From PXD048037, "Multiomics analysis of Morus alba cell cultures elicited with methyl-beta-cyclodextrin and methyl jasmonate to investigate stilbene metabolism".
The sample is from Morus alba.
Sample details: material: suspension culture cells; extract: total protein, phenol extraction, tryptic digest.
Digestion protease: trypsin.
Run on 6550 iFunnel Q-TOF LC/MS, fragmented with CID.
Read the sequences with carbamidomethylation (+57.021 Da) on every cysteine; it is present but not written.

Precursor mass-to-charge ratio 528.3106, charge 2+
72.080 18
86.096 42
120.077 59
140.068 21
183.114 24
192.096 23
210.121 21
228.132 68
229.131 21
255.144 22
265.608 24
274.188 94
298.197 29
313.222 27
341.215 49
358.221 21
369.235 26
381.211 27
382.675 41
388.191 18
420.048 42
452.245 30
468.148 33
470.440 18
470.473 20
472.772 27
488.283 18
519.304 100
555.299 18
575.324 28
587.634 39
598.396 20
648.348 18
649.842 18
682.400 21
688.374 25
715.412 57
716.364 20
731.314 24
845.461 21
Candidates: not identified
Precursor neutral mass: 1054.607 Da